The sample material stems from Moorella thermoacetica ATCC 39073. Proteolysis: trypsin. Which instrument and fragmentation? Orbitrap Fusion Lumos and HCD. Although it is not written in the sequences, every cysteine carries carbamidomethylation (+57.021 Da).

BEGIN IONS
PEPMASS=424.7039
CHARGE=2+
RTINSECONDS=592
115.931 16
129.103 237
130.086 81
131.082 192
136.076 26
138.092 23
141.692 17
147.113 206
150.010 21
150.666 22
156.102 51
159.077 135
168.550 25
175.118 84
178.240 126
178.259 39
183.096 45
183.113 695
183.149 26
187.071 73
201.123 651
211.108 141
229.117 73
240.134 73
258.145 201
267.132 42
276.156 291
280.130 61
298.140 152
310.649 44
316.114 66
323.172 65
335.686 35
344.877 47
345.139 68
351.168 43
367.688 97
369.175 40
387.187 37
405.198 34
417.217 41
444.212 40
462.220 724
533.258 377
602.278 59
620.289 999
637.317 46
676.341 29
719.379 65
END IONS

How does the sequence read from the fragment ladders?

With m/z 424.7039 and charge 2+, the precursor has a neutral mass of 847.393 Da.

y series read C-terminus first; origin at water plus a proton (19.018):
y1 147.113: +128.095 = K
y2 276.156: +129.043 = E
y3 405.198: +129.042 = E
y4 462.220: +57.022 = G
y5 533.258: +71.038 = A
y6 620.289: +87.031 = S
Last y -> MH+ (whole peptide): 228.11 = a gap that fits D + L/I, or E + V, or M + P (order open)

b series, read from the N-terminus, starting from a proton (1.007):
b2 229.117: +228.110 = a gap that fits D + L/I, or E + V, or M + P (order open)
b4 387.187: +158.070 = a gap that fits A + S, or G + T (order open)
b5 444.212: +57.025 = G
Interval from the last b ion to the full peptide (MH+ less H2O): 386.18 = a stretch of undetermined residues

Sequence with mass gaps: <228.110>SAGEEK.

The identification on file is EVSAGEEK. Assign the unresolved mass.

Gap 228.110 -> EV (228.111)
Peptide mass: 847.392 Da (calculated).

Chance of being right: 99%
What each peak is: 147.113 [y1] | 276.156 [y2] | 405.198 [y3] | 462.220 [y4] | 533.258 [y5] | 267.132 [y5 2+] | 620.289 [y6] | 310.649 [y6 2+] | 229.117 [b2] | 387.187 [b4] | 444.212 [b5] | 129.103 [y1-H2O] | 130.086 [y1-NH3] | 258.145 [y2-H2O] | 602.278 [y6-H2O] | 211.108 [b2-H2O] | 298.140 [b3-H2O] | 369.175 [b4-H2O] | 201.123 [a2] | 131.082 [SA-CO internal] | 159.077 [SA internal] | 187.071 [GE internal] | 316.114 [GEE internal] | 345.139 [SAGE internal]